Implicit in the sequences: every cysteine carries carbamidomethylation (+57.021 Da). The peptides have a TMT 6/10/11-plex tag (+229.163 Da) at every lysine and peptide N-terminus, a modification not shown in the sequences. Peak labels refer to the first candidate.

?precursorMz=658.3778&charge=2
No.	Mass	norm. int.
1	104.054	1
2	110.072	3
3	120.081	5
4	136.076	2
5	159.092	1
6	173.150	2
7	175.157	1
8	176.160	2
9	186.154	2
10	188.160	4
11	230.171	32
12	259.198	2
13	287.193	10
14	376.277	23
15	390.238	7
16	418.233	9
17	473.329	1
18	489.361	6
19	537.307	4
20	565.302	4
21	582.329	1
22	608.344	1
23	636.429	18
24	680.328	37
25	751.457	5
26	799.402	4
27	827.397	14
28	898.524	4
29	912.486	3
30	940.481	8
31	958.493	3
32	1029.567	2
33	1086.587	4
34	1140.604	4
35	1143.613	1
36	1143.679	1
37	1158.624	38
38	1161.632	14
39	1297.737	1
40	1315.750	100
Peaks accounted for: 376.277 y1; 489.361 y2; 636.429 y3; 751.457 y4; 898.524 y5; 1029.567 y6; 287.193 b1; 418.233 b2; 565.302 b3; 680.328 b4; 827.397 b5; 940.481 b6; 259.198 a1; 390.238 a2; 537.307 a3; 799.402 a5; 912.486 a6; 1315.750 precursor; 104.054 imm M; 120.081 imm F; 230.171 whole tag
Best hit: GMFDFIK
ID confidence: 0.99
Modified residues: only the fixed ones
Elemental formula: C57[13C]8H100N10[15N]2O14S
Error: -0.1 ppm
Share of listed intensity explained: 78%
Backbone bonds with an ion: 6 of 6
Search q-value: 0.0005
From protein: Potassium binding protein Kbp (lysM, Q0KCT9)
Observed mass: 1314.741 Da

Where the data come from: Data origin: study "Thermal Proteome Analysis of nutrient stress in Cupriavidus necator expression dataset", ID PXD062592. The biological source of the sample is Cupriavidus necator H16. Recorded for this sample: strain: H16; material: cells. Digested with trypsin. Data were collected on Q Exactive. These are deconvoluted peaks, so an ion of higher charge, the precursor included, can appear at its 1+ m/z.